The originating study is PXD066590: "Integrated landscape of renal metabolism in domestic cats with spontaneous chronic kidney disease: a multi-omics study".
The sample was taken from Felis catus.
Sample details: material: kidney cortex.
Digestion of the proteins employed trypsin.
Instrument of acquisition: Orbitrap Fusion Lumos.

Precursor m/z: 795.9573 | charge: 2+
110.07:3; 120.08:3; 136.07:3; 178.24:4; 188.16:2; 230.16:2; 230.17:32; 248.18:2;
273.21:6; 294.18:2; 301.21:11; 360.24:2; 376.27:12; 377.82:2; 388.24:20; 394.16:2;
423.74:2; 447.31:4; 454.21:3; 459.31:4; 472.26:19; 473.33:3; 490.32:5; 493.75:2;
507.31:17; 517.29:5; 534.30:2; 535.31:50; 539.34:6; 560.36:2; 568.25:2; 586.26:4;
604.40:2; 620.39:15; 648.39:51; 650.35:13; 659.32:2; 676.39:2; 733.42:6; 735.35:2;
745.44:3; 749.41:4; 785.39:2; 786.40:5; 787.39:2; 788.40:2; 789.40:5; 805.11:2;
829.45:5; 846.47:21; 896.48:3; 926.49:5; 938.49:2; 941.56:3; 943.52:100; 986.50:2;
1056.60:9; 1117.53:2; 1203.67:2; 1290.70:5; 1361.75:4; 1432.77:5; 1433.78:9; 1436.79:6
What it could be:
1. (+229.16)-ASFLPPVC(+57.02)NK(+229.16) - 0.99
Formula: C67[13C]8H121N15[15N]2O18S; Calculated monoisotopic mass: 1589.9005 Da; From protein: 3-hydroxyanthranilate 3,4-dioxygenase (HAAO, A0ABI7XLV2); Protein positions: 16-25
Peaks accounted for:
110.07:3 unknown; 120.08:3 imm(F); 136.07:3 unknown; 178.24:4 unknown; 188.16:2 unknown; 230.16:2 unknown; 230.17:32 intact tag; 248.18:2 unknown;
273.21:6 a1; 294.18:2 int. PPV; 301.21:11 b1; 360.24:2 a2; 376.27:12 y1; 377.82:2 unknown; 388.24:20 b2; 394.16:2 unknown;
423.74:2 y5²⁺; 447.31:4 unknown; 454.21:3 int. PPVC(+57.02); 459.31:4 unknown; 472.26:19 y6²⁺; 473.33:3 unknown; 490.32:5 y2; 493.75:2 unknown;
507.31:17 a3; 517.29:5 b3-H2O; 534.30:2 unknown; 535.31:50 b3; 539.34:6 unknown; 560.36:2 unknown; 568.25:2 int. PPVC(+57.02)N; 586.26:4 unknown;
604.40:2 unknown; 620.39:15 a4; 648.39:51 b4; 650.35:13 y3; 659.32:2 unknown; 676.39:2 unknown; 733.42:6 unknown; 735.35:2 unknown;
745.44:3 b5; 749.41:4 y4; 785.39:2 unknown; 786.40:5 unknown; 787.39:2 unknown; 788.40:2 unknown; 789.40:5 unknown; 805.11:2 unknown;
829.45:5 y5-NH3; 846.47:21 y5; 896.48:3 unknown; 926.49:5 y6-NH3; 938.49:2 unknown; 941.56:3 b7; 943.52:100 y6; 986.50:2 unknown;
1056.60:9 y7; 1117.53:2 unknown; 1203.67:2 y8; 1290.70:5 y9; 1361.75:4 unknown; 1432.77:5 unknown; 1433.78:9 unknown; 1436.79:6 unknown